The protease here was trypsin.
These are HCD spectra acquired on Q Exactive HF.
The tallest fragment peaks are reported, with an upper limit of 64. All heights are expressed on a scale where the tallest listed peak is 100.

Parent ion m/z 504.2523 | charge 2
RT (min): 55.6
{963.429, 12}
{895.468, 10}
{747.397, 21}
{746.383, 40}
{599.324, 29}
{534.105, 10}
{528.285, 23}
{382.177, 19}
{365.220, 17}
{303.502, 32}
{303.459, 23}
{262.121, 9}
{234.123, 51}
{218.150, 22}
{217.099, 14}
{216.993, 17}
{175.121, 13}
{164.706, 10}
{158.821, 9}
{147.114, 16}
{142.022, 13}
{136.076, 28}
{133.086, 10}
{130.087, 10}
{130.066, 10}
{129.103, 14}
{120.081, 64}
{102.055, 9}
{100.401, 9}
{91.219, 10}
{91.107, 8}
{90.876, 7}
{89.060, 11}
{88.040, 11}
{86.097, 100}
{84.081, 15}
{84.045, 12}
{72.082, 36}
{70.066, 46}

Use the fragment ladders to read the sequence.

A precursor at m/z 504.2523 with charge 2+ means a neutral mass of 1006.490 Da.

Starting from water plus a proton (19.018), the y series reads from the C-terminus:
y1 147.114: +128.096 = K
y2 218.150: +71.036 = A
y3 365.220: +147.070 = F
y4 528.285: +163.065 = Y
y5 599.324: +71.039 = A
y6 746.383: +147.059 = F
MH+ exceeds the last y ion by 261.11, corresponding to a gap that could be F + N

That gives (261.11 Da)FAYFAK; these steps do not settle the rest.

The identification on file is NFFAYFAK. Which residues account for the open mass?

The gap of 261.11 is NF, calculated 261.111.
Calculated mass 1006.491 Da; observed 1006.490 Da.

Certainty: 99%
What each peak is:
  120.081 imm. F
  234.123 a2
  746.383 y6
  599.324 y5
  136.076 imm. Y
  528.285 y4
  218.150 y2
  382.177 internal-FAY
  365.220 y3
  147.114 y1
  84.081 imm. K-NH3
  129.103 y1-H2O
  130.087 y1-NH3
  262.121 b2